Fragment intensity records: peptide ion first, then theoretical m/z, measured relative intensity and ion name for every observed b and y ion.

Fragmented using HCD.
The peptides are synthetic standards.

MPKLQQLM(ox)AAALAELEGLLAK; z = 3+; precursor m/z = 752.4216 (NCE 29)
- 147.113 ... 10 [y1]
- 218.150 ... 13 [y2]
- 331.234 ... 14 [y3]
- 357.195 ... 4 [b3]
- 420.244 ... 3 [b7++]
- 444.318 ... 4 [y4]
- 470.280 ... 6 [b4]
- 493.762 ... 9 [b8++]
- 501.340 ... 28 [y5]
- 528.819 ... 3 [y10++]
- 529.280 ... 19 [b9++]
- 564.799 ... 26 [b10++]
- 598.338 ... 6 [b5]
- 600.317 ... 35 [b11++]
- 630.382 ... 31 [y6]
- 656.859 ... 14 [b12++]
- 692.378 ... 6 [b13++]
- 726.397 ... 16 [b6]
- 743.466 ... 36 [y7]
- 756.899 ... 4 [b14++]
- 813.441 ... 2 [b15++]
- 839.481 ... 14 [b7]
- 872.509 ... 60 [y8]
- 906.473 ... 2 [b17++]
- 943.546 ... 100 [y9]
- 986.516 ... 5 [b8]
- 1056.630 ... 43 [y10]
- 1062.609 ... 5 [y20++]
- 1127.667 ... 42 [y11]
- 1198.704 ... 12 [y12]
- 1269.741 ... 12 [y13]
- 1312.712 ... 3 [b12]
- 1416.777 ... 3 [y14]

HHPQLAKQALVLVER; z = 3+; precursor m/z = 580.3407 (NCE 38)
- 138.066 ... 3 [b2++]
- 175.119 ... 84 [y1]
- 250.622 ... 7 [b4++]
- 275.125 ... 100 [b2]
- 403.230 ... 12 [y3]
- 500.236 ... 13 [b4]
- 516.314 ... 35 [y4]
- 613.320 ... 16 [b5]
- 615.382 ... 48 [y5]
- 684.358 ... 11 [b6]
- 728.466 ... 36 [y6]
- 732.948 ... 14 [y13++]
- 799.504 ... 54 [y7]
- 801.478 ... 6 [y14++]
- 927.562 ... 38 [y8]
- 1055.657 ... 17 [y9]
- 1126.694 ... 23 [y10]
- 1239.778 ... 10 [y11]

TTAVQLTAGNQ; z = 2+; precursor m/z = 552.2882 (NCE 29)
- 147.076 ... 100 [y1]
- 203.103 ... 20 [b2]
- 261.119 ... 27 [y2]
- 274.140 ... 29 [b3]
- 318.141 ... 17 [y3]
- 373.208 ... 18 [b4]
- 389.178 ... 26 [y4]
- 490.226 ... 28 [y5]
- 501.267 ... 15 [b5]
- 603.310 ... 16 [y6]
- 614.351 ... 20 [b6]
- 715.398 ... 8 [b7]
- 731.368 ... 8 [y7]
- 786.436 ... 4 [b8]
- 843.457 ... 7 [b9]
- 957.500 ... 7 [b10]

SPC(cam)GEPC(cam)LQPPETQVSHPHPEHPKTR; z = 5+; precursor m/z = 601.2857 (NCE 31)
- 175.119 ... 4 [y1]
- 185.092 ... 2 [b2]
- 251.161 ... 4 [y4++]
- 319.690 ... 2 [y5++]
- 366.865 ... 2 [y9+++]
- 432.738 ... 6 [y7++]
- 501.314 ... 5 [y4]
- 531.187 ... 18 [b5]
- 549.794 ... 13 [y9++]
- 550.953 ... 2 [y14+++]
- 593.968 ... 2 [y15+++]
- 618.323 ... 3 [y10++]
- 626.319 ... 30 [y16+++]
- 628.240 ... 3 [b6]
- 638.373 ... 2 [y5]
- 658.670 ... 100 [y17+++]
- 661.839 ... 5 [y11++]
- 711.373 ... 5 [y12++]
- 775.403 ... 3 [y13++]
- 788.270 ... 22 [b7]
- 825.927 ... 7 [y14++]
- 864.469 ... 19 [y7]
- 890.448 ... 4 [y15++]
- 901.354 ... 9 [b8]
- 938.974 ... 9 [y16++]
- 1029.413 ... 3 [b9]
- 1098.580 ... 2 [y9]

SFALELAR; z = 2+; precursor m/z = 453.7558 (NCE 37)
- 175.119 ... 23 [y1]
- 235.108 ... 40 [b2]
- 246.156 ... 6 [y2]
- 301.187 ... 1 [y5++]
- 306.145 ... 10 [b3]
- 359.240 ... 23 [y3]
- 488.283 ... 34 [y4]
- 601.367 ... 41 [y5]
- 672.404 ... 100 [y6]
- 819.472 ... 2 [y7]

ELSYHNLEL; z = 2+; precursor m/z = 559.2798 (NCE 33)
- 132.102 ... 92 [y1]
- 243.134 ... 100 [b2]
- 261.145 ... 4 [y2]
- 330.166 ... 2 [b3]
- 372.669 ... 3 [b6++]
- 429.211 ... 4 [b7++]
- 488.271 ... 1 [y4]
- 625.330 ... 17 [y5]
- 630.288 ... 15 [b5]
- 744.331 ... 70 [b6]
- 788.394 ... 4 [y6]
- 857.415 ... 30 [b7]
- 875.426 ... 23 [y7]
- 986.458 ... 17 [b8]
- 988.510 ... 3 [y8]

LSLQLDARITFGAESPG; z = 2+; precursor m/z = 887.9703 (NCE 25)
- 173.092 ... 100 [y2]
- 260.124 ... 30 [y3]
- 442.266 ... 7 [b4]
- 517.225 ... 8 [y6]
- 556.327 ... 8 [b10++]
- 758.412 ... 9 [b14++]
- 801.928 ... 8 [b15++]
- 897.515 ... 11 [b8]
- 1010.599 ... 8 [b9]
- 1111.647 ... 10 [b10]
- 1220.591 ... 10 [y12]
- 1258.715 ... 14 [b11]
- 1386.774 ... 8 [b13]
- 1515.817 ... 21 [b14]
- 1602.849 ... 33 [b15]